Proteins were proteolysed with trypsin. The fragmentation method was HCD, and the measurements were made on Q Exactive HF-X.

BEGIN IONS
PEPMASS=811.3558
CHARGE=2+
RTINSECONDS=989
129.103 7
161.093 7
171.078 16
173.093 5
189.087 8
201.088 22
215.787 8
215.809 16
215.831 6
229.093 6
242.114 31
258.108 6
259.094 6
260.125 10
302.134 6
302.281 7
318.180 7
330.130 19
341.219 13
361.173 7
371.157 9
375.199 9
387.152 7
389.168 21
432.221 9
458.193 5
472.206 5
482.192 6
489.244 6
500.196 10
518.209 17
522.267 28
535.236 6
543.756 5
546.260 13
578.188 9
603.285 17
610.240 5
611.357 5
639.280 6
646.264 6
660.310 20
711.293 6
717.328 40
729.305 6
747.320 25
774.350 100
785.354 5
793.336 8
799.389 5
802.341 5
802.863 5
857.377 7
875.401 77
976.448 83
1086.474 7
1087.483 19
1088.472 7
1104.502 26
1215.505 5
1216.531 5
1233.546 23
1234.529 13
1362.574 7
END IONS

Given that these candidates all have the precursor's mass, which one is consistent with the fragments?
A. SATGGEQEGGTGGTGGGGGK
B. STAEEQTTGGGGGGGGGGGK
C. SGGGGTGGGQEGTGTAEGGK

The peptide is STAEEQTTGGGGGGGGGGGK (B). The b and y ions that match come to 5 for A, 20 for B and 2 for C.

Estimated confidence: very high
Assignments:
y1-H2O	129.103
a2	161.093
b2-H2O	171.078
int TA	173.093
b2	189.087
int AE	201.088
int GGGG	229.093
b3-H2O	242.114
int EQ	258.108
int EE	259.094
b3	260.125
int TAE	302.134
y4	318.180
int AEE	330.130
a4	361.173
b4-H2O	371.157
y5	375.199
int EEQ	387.152
b4	389.168
y6	432.221
y7	489.244
b5-H2O	500.196
b5	518.209
y15-H2O++	543.756
y8	546.260
y9	603.285
b6	646.264
y10	660.310
y11	717.328
b7-H2O	729.305
b7	747.320
y12	774.350
precursor-H2O++	802.341
y13-H2O	857.377
y13	875.401
y14	976.448
y15-NH3	1087.483
y15	1104.502
y16-NH3	1216.531
y16	1233.546
y17	1362.574